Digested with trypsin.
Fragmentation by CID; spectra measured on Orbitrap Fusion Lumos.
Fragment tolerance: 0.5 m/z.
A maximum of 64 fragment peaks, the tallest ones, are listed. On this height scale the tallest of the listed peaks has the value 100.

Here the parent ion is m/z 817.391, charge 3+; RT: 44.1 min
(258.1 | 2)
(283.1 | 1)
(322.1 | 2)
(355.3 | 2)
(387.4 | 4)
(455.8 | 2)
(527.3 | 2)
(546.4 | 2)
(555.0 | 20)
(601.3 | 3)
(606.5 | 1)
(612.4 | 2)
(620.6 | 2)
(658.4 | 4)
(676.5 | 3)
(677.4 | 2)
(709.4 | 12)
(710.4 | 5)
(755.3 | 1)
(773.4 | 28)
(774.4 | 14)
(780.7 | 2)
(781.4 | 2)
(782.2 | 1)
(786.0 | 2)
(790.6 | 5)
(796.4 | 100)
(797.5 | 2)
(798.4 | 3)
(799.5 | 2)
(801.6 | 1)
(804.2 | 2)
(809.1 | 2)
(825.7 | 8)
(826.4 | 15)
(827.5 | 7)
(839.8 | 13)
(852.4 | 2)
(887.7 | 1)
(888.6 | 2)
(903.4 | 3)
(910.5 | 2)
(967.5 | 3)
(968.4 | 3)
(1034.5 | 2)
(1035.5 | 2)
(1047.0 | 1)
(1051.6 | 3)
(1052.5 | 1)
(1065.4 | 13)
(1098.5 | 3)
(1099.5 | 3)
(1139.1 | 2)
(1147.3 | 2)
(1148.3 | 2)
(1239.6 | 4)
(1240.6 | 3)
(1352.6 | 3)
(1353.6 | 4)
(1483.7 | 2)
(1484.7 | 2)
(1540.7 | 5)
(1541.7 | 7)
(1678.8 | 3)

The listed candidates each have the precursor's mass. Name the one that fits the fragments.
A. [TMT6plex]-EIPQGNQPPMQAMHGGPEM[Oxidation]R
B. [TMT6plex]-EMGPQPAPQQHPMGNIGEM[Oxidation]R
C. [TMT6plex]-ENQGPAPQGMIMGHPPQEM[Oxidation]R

Option: C; peptide: [TMT6plex]-ENQGPAPQGMIMGHPPQEM[Oxidation]R.

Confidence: high
Assigned peaks: 322.1 [y2] | 676.5 [y5] | 773.4 [y6] | 387.4 [y6(2+)] | 910.5 [y7] | 967.5 [y8] | 1098.5 [y9] | 601.3 [b3] | 826.4 [b6] | 1051.6 [b8] | 555.0 [b9(2+)] | 1239.6 [b10] | 620.6 [b10(2+)] | 1352.6 [b11] | 1483.7 [b12] | 1540.7 [b13] | 1065.4 [b18(2+)] | 1678.8 [y15-NH3] | 798.4 [a6] | 677.4 [y5 isotope] | 774.4 [y6 isotope] | 827.5 [b6 isotope] | 1052.5 [b8 isotope] | 1240.6 [b10 isotope]